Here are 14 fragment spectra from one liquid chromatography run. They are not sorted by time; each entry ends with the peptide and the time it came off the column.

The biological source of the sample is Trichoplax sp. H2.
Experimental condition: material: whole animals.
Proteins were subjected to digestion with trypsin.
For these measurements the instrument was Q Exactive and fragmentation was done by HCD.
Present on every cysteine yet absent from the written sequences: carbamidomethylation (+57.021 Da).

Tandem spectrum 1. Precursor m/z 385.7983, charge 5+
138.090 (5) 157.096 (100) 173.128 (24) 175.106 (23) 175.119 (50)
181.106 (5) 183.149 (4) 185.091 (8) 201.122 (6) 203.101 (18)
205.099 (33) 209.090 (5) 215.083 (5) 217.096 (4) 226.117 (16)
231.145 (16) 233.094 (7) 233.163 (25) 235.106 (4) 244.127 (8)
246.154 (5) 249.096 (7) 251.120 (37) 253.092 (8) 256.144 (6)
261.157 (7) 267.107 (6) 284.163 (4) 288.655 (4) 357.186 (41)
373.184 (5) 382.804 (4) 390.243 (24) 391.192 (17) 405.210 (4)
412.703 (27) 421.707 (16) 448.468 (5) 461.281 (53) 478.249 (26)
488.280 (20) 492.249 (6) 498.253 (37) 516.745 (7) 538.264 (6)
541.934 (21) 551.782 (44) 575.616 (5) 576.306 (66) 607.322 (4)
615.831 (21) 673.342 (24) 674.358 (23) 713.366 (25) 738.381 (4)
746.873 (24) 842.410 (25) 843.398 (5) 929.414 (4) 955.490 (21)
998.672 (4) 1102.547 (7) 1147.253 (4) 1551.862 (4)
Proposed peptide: VTTMFDKFIEHDASKR - almost certain, 99%
Fragment annotation:
a2+	173.128
internal TT-CO	175.106
y1+	175.119
internal TT-H2O	185.091
b2+	201.122
internal TT	203.101
internal TM-CO	205.099
internal TM-H2O	215.083
y4++	231.145
internal TM	233.094
internal FI-CO	233.163
internal DK	244.127
internal EH-H2O	249.096
internal HD	253.092
internal FI	261.157
internal EH	267.107
y5++	288.655
y6++	357.186
y3+	390.243
internal FDK	391.192
y7-H2O++	412.703
y7++	421.707
y4+	461.281
y8++	478.249
y12+++	498.253
internal FDKF	538.264
y13+++	541.934
y9++	551.782
y14+++	575.616
y5+	576.306
y10-NH3++	607.322
y10++	615.831
y11++	673.342
y6+	713.366
y12++	746.873
y7+	842.410
y8+	955.490
y9+	1102.547
Elution time: 405.3 minutes

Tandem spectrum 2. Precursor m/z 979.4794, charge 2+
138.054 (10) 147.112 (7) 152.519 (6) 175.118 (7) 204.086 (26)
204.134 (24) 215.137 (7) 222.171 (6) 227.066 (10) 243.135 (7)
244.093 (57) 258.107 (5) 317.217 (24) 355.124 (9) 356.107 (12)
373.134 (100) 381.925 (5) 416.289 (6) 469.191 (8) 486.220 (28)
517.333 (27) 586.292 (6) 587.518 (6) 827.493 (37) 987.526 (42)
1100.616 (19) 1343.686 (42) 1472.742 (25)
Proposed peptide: DQEIEGGEICPNVTVLGK - almost certain, 99%
Fragment annotation:
y1+	147.112
y2+	204.134
internal EI-CO	215.137
b2-NH3+	227.066
internal EI	243.135
b2+	244.093
internal QE	258.107
y3+	317.217
b3-H2O+	355.124
b3-NH3+	356.107
b3+	373.134
y4+	416.289
b4-NH3+	469.191
b4+	486.220
y5+	517.333
y8+	827.493
y9+	987.526
y10+	1100.616
y13+	1343.686
y14+	1472.742
Elution time: 234.1 minutes

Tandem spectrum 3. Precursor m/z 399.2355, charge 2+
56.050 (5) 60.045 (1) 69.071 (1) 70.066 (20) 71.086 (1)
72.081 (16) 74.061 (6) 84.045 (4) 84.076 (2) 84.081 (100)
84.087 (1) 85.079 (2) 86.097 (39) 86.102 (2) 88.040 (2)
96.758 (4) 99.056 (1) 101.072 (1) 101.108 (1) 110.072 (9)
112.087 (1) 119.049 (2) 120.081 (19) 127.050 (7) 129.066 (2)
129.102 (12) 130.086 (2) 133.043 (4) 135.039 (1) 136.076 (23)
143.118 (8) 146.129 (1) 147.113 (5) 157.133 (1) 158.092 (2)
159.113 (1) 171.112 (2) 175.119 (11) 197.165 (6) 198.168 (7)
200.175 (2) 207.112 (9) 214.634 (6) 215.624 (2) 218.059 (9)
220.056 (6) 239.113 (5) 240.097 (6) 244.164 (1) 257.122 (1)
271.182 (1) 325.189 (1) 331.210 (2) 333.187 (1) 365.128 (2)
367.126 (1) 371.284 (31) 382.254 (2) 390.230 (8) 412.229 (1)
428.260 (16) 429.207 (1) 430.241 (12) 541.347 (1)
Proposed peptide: QQIPVGR - highly likely, 90%
Fragment annotation:
P immonium	70.066
V immonium	72.081
Q-NH3 immonium	84.045
L/I immonium	86.097
a1+	101.072
R-NH3 immonium	112.087
y1-NH3+	158.092
y1+	175.119
y4++	214.634
b2-H2O+	239.113
b2-NH3+	240.097
b2+	257.122
y3+	331.210
prec-H2O++	390.230
y4+	428.260
y5+	541.347
Elution time: 56.8 minutes

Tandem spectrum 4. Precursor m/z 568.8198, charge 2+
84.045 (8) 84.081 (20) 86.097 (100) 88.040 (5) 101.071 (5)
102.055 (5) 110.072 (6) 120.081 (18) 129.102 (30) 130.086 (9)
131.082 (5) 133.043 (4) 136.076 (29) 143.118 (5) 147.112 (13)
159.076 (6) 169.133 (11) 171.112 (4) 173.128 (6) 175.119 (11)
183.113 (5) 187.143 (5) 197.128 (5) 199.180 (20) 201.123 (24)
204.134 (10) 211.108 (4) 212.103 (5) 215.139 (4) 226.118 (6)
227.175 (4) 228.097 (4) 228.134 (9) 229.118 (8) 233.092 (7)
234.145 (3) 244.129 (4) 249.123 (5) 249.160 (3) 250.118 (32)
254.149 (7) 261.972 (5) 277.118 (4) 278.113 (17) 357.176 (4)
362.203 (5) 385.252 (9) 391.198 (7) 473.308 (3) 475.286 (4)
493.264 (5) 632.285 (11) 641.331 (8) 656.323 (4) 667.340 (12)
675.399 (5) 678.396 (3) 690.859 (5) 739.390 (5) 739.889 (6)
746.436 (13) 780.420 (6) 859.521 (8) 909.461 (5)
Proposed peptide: NYIATVIQSK - almost certain, 99%
Fragment annotation:
Q-NH3 immonium	84.045
K-NH3 immonium	84.081
L/I immonium	86.097
Q immonium	101.071
y1-H2O+	129.102
y1-NH3+	130.086
Y immonium	136.076
y1+	147.112
y2+	234.145
a2+	250.118
b2+	278.113
y3+	362.203
b3+	391.198
y4+	475.286
y6+	675.399
y7+	746.436
y8+	859.521
Elution time: 140.5 minutes

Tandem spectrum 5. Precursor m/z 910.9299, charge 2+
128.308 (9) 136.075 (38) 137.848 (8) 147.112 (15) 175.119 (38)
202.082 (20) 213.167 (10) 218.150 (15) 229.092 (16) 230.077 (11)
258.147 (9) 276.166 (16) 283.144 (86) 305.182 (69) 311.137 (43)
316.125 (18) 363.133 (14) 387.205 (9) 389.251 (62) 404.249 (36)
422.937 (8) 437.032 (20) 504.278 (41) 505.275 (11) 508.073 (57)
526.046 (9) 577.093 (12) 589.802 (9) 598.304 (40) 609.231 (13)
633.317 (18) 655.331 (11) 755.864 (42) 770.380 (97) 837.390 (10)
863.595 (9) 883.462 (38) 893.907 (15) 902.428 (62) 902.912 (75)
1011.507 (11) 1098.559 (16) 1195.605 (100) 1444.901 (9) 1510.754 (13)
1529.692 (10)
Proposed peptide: FYSNNPSQLHEDITR - almost certain, 99%
Fragment annotation:
Y immonium	136.075
y1+	175.119
internal SN	202.082
internal NN	229.092
y2+	276.166
a2+	283.144
b2+	311.137
internal SNN	316.125
y3+	389.251
y4+	504.278
y10-NH3++	589.802
y10++	598.304
b5-NH3+	609.231
y5+	633.317
y11++	655.331
y13++	755.864
y6+	770.380
y14++	837.390
y7+	883.462
prec-NH3++	902.428
y8+	1011.507
y9+	1098.559
y10+	1195.605
y13+	1510.754
Elution time: 114.5 minutes

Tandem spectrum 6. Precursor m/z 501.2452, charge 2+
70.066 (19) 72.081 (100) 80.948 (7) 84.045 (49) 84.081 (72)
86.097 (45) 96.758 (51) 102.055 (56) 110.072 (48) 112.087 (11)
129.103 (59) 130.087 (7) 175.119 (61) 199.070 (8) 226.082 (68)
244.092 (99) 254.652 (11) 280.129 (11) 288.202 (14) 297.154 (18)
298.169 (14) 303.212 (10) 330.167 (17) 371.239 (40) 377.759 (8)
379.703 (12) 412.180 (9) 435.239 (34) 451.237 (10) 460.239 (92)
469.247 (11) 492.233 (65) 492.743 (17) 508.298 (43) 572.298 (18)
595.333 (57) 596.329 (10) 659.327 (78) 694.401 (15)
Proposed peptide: ENVSHM(ox)IR - almost certain, 99%
Fragment annotation:
V immonium	72.081
E-H2O immonium	84.045
L/I immonium	86.097
a1+	102.055
H immonium	110.072
R-NH3 immonium	112.087
y1+	175.119
b2-H2O+	226.082
b2+	244.092
y2+	288.202
y5-CH4SO++	298.169
y5++	330.167
y3-CH4SO+	371.239
y6++	379.703
b4-H2O+	412.180
y3+	435.239
prec-CH4SO++	469.247
prec-H2O++	492.233
y4-CH4SO+	508.298
y4+	572.298
y5-CH4SO+	595.333
y5+	659.327
y6-CH4SO+	694.401
Elution time: 37.8 minutes

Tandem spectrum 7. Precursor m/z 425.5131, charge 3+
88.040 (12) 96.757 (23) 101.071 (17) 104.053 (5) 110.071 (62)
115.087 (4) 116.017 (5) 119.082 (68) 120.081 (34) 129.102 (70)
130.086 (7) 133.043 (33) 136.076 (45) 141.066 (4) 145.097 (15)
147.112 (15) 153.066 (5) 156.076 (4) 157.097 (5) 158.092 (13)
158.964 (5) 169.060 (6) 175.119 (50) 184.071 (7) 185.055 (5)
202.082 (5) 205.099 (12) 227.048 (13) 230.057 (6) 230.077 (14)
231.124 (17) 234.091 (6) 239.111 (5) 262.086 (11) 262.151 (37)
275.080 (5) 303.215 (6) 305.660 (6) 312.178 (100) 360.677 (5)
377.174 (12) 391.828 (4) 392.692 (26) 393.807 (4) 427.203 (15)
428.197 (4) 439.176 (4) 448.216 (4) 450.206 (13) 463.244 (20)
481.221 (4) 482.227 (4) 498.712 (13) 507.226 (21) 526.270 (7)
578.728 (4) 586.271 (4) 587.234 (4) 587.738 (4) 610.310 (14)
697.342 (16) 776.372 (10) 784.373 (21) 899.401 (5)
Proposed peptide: TCNDSSFCKR - almost certain, 99%
Fragment annotation:
D immonium	88.040
F immonium	120.081
C(cam) immonium	133.043
y1-NH3+	158.092
y1+	175.119
a2+	234.091
b2+	262.086
y2+	303.215
y4++	305.660
y9+++	391.828
y6++	392.692
y7++	450.206
y3+	463.244
y8-NH3++	498.712
y8++	507.226
y9-NH3++	578.728
y9++	587.234
y9++ M+1	587.738
y4+	610.310
y5+	697.342
y6+	784.373
y7+	899.401
Elution time: 37.1 minutes

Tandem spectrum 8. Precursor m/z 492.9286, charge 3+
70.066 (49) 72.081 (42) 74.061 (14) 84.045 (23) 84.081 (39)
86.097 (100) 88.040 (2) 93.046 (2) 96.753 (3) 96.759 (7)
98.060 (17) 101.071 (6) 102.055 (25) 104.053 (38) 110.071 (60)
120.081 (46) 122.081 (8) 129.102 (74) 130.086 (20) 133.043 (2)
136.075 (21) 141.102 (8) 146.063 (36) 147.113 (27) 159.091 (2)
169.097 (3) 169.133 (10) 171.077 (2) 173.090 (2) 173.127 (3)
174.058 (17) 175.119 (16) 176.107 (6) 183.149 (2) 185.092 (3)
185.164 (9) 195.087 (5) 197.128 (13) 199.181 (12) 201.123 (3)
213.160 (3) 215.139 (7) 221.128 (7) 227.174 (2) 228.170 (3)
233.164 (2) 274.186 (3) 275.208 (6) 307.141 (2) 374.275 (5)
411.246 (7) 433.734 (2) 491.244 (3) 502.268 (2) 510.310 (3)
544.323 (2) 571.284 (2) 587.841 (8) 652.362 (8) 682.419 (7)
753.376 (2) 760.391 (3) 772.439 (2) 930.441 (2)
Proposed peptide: (ac)-MESTLRVEDVKK - almost certain, 99%
Fragment annotation:
V immonium	72.081
y1++	74.061
E-H2O immonium	84.045
K-NH3 immonium	84.081
L/I immonium	86.097
D immonium	88.040
E immonium	102.055
M immonium	104.053
y1-H2O+	129.102
y1-NH3+	130.086
a1+	146.063
y1+	147.113
b1+	174.058
y2+	275.208
y3+	374.275
y9++	544.323
y10++	587.841
y11++	652.362
Elution time: 120.8 minutes

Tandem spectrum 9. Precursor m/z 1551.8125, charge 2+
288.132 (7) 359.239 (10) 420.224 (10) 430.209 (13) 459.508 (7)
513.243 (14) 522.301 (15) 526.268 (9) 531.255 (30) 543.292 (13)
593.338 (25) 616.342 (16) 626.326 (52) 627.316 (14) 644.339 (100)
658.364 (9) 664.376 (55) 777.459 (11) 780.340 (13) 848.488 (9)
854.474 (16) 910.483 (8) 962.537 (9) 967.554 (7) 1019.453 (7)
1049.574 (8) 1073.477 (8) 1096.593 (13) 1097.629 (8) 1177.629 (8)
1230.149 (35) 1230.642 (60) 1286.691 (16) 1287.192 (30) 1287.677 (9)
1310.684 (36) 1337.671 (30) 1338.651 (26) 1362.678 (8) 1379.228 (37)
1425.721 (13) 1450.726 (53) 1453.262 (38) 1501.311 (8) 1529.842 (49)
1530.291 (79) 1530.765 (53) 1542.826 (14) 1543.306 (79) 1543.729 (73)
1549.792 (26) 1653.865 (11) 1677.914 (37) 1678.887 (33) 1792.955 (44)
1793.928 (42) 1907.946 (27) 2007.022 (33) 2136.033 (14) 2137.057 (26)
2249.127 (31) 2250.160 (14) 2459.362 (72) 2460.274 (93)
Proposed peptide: TPFGQLPILEVDDKVLCQSNAIAAYLAR - almost certain, 99%
Fragment annotation:
y3+	359.239
internal PFGQ	430.209
b5-H2O+	513.243
y4+	522.301
b5+	531.255
internal PFGQL	543.292
y5+	593.338
a6+	616.342
b6-H2O+	626.326
b6-NH3+	627.316
b6+	644.339
y6+	664.376
y7+	777.459
y8+	848.488
b8+	854.474
y9+	962.537
b9+	967.554
y10+	1049.574
b10+	1096.593
y11+	1177.629
y22++	1230.149
y22++ M+1	1230.642
y23++	1286.691
y23++ M+1	1287.192
b12+	1310.684
y12+	1337.671
y25++	1379.228
b13+	1425.721
y13+	1450.726
y27++	1501.311
prec-H2O++	1542.826
prec-NH3++	1543.306
y14+	1549.792
y15+	1677.914
y16+	1792.955
y17+	1907.946
y18+	2007.022
y19+	2136.033
y20+	2249.127
Elution time: 418.1 minutes

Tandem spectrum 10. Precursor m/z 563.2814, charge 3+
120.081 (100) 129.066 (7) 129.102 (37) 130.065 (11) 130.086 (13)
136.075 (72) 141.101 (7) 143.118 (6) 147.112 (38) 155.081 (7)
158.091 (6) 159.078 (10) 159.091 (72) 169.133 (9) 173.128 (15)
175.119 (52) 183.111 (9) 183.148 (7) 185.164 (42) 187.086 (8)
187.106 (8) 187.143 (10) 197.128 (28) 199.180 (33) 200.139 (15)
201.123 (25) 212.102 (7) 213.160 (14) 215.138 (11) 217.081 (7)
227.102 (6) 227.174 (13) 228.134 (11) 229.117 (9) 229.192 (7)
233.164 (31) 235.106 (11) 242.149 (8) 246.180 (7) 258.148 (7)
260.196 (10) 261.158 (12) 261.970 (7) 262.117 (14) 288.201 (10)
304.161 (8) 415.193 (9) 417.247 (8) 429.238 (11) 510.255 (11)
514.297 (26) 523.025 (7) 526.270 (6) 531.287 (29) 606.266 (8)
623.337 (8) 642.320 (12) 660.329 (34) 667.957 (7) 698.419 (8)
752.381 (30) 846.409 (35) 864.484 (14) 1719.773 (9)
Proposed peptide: VITDINDAWENLER - almost certain, 99%
Fragment annotation:
y1-NH3+	158.091
W immonium	159.091
y1+	175.119
a2+	185.164
b2+	213.160
y2+	304.161
y6-NH3++	415.193
y3+	417.247
b4+	429.238
y4+	531.287
y5-H2O+	642.320
y5+	660.329
y6+	846.409
Elution time: 260.1 minutes

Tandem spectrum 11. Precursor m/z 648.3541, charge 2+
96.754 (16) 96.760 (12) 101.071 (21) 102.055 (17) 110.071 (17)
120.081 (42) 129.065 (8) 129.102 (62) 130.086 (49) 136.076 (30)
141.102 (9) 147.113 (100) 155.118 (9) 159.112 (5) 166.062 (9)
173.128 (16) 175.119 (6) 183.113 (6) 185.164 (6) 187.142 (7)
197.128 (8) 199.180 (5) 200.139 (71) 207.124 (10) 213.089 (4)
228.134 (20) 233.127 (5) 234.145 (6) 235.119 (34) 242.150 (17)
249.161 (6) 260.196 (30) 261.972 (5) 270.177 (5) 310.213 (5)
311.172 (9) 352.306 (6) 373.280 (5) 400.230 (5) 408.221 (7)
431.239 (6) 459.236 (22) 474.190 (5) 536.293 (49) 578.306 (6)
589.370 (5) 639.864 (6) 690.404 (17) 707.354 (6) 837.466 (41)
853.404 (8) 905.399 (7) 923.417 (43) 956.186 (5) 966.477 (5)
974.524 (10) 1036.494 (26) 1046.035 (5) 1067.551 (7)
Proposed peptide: (pyro)-QLPHFTSEIIK - almost certain, 99%
Fragment annotation:
Q immonium	101.071
E immonium	102.055
H immonium	110.071
F immonium	120.081
y1-H2O+	129.102
y1-NH3+	130.086
y1+	147.113
a2+	197.128
internal PH-CO	207.124
internal PH	235.119
y2+	260.196
y3+	373.280
a4+	431.239
b4+	459.236
y9++	536.293
y6+	690.404
b6+	707.354
y7+	837.466
b8-H2O+	905.399
b8+	923.417
y8+	974.524
b9+	1036.494
Elution time: 241.6 minutes

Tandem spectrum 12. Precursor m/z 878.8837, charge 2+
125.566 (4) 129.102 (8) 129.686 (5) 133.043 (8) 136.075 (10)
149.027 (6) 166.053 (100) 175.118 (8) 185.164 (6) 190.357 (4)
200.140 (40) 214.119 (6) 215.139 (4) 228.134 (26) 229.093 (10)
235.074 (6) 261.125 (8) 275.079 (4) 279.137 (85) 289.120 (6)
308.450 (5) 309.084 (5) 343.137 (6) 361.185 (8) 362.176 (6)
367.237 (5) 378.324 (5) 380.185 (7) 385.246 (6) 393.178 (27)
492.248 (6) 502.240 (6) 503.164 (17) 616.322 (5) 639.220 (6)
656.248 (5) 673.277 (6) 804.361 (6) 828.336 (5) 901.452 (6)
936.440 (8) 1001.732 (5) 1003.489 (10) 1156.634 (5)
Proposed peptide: NNNCGIATDASFVNIM(ox) - almost certain, 99%
Fragment annotation:
C(cam) immonium	133.043
y1+	166.053
internal NI-CO	200.140
internal VN	214.119
y2-CH4SO+	215.139
internal NI	228.134
b2+	229.093
y2-H2O+	261.125
internal NC	275.079
y2+	279.137
b3+	343.137
internal FVN	361.185
y3+	393.178
y4+	492.248
b4+	503.164
b6-NH3+	656.248
b6+	673.277
b8-NH3+	828.336
Elution time: 254.2 minutes

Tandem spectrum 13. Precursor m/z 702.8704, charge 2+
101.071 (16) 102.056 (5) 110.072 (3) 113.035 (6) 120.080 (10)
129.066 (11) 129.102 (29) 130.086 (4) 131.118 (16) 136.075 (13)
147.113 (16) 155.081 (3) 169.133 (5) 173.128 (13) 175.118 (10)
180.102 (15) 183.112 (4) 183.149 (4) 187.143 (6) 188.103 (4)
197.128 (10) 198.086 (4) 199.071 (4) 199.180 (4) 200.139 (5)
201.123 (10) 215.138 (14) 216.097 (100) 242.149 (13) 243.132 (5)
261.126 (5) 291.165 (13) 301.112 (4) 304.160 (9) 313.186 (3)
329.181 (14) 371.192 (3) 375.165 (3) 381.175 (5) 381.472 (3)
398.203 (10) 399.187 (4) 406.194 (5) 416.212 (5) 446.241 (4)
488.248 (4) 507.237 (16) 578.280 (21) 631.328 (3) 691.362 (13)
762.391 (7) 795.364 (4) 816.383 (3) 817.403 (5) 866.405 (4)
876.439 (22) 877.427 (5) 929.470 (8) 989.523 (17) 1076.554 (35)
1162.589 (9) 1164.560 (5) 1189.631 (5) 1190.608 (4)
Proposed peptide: TNLSLNALATDGSK - almost certain, 99%
Fragment annotation:
y1-H2O+	129.102
y1-NH3+	130.086
y1+	147.113
internal LS-CO	173.128
internal LS-H2O	183.112
a2+	188.103
b2-H2O+	198.086
b2-NH3+	199.071
internal LS	201.123
b2+	216.097
y3+	291.165
b3+	329.181
b4-H2O+	398.203
b4-NH3+	399.187
y4+	406.194
b4+	416.212
y5+	507.237
y6+	578.280
y7+	691.362
y8+	762.391
y9+	876.439
y10+	989.523
y11+	1076.554
y12+	1189.631
Elution time: 168.6 minutes

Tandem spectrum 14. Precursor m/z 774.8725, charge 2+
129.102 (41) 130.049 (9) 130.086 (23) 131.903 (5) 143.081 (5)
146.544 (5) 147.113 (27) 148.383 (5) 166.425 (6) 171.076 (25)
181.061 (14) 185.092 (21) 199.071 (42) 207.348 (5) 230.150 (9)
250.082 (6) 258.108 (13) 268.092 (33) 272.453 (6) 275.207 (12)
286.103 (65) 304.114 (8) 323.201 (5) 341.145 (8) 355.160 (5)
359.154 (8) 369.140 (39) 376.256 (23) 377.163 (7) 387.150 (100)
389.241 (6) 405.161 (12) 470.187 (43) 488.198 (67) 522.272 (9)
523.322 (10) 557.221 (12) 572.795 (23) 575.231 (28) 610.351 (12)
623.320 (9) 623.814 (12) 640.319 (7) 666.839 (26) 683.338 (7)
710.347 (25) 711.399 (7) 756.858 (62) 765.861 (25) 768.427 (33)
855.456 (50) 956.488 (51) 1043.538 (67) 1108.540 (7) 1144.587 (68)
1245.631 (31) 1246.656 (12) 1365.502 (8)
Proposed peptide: (ac)-SSSTTSTSGTSFTKK - almost certain, 99%
Fragment annotation:
y1-H2O+	129.102
b1+	130.049
y1-NH3+	130.086
y1+	147.113
b2-H2O+	199.071
internal TK	230.150
y2+	275.207
b3-H2O+	286.103
b3+	304.114
y3+	376.256
b4-H2O+	387.150
b4+	405.161
b5-H2O+	488.198
y10++	522.272
y4+	523.322
y11++	572.795
b6-H2O+	575.231
y5+	610.351
y12++	623.320
y13++	666.839
y14++	710.347
y6+	711.399
prec-H2O++	765.861
y7+	768.427
y8+	855.456
y9+	956.488
y10+	1043.538
y11+	1144.587
y12+	1245.631
Elution time: 56.3 minutes